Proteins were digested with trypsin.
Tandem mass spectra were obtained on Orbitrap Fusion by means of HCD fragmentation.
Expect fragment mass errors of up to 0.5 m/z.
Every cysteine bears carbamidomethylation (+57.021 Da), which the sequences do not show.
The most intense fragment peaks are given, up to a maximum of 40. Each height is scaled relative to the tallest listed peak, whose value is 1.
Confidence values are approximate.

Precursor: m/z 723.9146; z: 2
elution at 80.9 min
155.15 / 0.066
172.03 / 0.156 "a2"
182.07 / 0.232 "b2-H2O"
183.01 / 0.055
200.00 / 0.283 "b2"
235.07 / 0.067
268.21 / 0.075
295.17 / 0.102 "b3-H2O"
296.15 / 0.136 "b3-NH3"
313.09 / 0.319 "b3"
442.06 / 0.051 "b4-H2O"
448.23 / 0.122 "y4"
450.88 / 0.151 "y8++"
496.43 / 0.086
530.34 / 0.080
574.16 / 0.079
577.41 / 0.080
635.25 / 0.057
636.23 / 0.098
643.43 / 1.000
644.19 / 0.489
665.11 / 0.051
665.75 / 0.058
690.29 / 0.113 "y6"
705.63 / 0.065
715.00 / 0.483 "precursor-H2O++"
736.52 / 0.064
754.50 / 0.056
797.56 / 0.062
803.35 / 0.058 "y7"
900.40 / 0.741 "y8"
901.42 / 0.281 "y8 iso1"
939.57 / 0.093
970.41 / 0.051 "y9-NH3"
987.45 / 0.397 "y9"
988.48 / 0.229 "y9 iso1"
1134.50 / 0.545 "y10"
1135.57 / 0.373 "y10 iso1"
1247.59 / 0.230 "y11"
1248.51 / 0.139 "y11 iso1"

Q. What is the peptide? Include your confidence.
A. QAIFSPLLETTVK (prob. 99%)

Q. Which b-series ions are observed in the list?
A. b2 and b3.

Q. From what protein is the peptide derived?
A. Cell division protein FtsZ (ftsZ, D6GRV7), residues 244 to 256.

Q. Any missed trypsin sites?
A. There are none.